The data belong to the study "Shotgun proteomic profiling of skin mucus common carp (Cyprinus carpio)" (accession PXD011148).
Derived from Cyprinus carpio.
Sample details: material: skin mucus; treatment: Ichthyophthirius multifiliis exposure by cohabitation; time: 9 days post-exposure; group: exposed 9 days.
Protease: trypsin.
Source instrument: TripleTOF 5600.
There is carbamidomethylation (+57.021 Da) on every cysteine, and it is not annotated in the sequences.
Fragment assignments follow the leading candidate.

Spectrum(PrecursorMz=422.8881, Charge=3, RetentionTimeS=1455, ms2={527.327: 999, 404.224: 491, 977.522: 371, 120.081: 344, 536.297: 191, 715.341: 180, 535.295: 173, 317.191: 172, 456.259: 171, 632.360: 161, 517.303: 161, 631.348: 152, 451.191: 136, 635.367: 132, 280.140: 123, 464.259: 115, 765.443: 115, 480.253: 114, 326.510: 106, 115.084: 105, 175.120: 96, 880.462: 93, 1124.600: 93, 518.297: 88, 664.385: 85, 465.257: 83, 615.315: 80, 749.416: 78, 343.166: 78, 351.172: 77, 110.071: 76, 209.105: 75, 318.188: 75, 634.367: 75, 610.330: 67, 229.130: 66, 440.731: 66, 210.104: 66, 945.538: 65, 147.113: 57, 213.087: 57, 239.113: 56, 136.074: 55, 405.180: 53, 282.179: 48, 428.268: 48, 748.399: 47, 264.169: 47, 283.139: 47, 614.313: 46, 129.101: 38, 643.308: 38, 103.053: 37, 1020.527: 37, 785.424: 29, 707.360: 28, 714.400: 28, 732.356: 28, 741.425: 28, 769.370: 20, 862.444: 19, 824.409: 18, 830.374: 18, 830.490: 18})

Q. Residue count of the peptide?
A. 12 residues long.

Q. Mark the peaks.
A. 175.120 y1, 317.191 y3, 527.327 y5, 264.169 y5++, 664.385 y6, 765.443 y7, 880.462 y8, 440.731 y8++, 977.522 y9, 326.510 y9+++, 1124.600 y10, 229.130 y2-NH3, 748.399 y7-NH3, 862.444 y8-H2O, 480.253 y9-H2O++, 213.087 PD internal, 239.113 TH internal, 282.179 PLA internal, 451.191 PDTH internal, 110.071 imm(H), 120.081 imm(F)

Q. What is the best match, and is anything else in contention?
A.
1) AAFPDTHPLAAR | good, 90%